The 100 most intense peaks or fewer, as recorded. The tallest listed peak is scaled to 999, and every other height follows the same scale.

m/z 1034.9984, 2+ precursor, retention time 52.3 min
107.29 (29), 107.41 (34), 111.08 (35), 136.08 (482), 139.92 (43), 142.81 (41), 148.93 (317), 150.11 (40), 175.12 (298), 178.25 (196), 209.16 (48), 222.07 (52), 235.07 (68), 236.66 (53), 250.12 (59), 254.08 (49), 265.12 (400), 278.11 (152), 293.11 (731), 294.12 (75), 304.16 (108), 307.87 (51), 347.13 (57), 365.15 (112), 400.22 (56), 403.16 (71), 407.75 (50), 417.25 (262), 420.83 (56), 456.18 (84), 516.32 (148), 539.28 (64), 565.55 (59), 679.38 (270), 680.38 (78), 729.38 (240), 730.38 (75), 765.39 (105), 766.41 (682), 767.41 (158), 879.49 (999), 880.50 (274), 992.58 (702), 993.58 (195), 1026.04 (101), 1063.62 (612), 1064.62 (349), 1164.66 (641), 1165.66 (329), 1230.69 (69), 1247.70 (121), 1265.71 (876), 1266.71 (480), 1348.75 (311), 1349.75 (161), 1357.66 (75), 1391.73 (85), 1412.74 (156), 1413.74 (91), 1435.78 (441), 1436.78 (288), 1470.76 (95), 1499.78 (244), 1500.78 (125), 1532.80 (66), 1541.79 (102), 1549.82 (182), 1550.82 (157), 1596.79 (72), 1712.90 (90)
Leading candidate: YEYNSM[+15.9949]TTAILSYVLER - almost certain
Mods: oxidation on M6 | Molecular formula: C92H141N21O31S | Precursor error: -0.0 ppm | Explained intensity: 84% | Bonds covered: 15 of 16
Peak labels:
  879.49 y7
  1265.71 y11
  293.11 b2
  992.58 y8
  766.41 y6
  1164.66 y10
  1063.62 y9
  136.08 immonium Y
  1266.71 y11 M+1
  1435.78 y13-CH4SO
  265.12 a2
  1064.62 y9 M+1
  1165.66 y10 M+1
  1348.75 y12-CH4SO
  175.12 y1
  1436.78 y13-CH4SO M+1
  880.50 y7 M+1
  679.38 y5
  417.25 y3
  1499.78 y13
  993.58 y8 M+1
  1549.82 y14-CH4SO
  1349.75 y12-CH4SO M+1
  767.41 y6 M+1
  1550.82 y14-CH4SO M+1
  1412.74 y12
  278.11 internal-YN
  516.32 y4
  1500.78 y13 M+1
  1247.70 y11-H2O
  365.15 internal-YNS
  304.16 y2
  1413.74 y12 M+1
  1712.90 y15-CH4SO
  456.18 b3
  680.38 y5 M+1
  294.12 b2 M+1
  1596.79 y14-NH3
  235.07 internal-SM[+15.9949]
  250.12 internal-YN-CO
  347.13 internal-YNS-H2O
  400.22 y3-NH3

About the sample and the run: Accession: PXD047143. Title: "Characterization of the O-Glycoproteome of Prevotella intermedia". The sample derives from Prevotella intermedia ATCC 25611 = DSM 20706. Conditions of this sample: strain: ATCC 25611. The protease used was trypsin. The mass spectrometer was Orbitrap Fusion Lumos.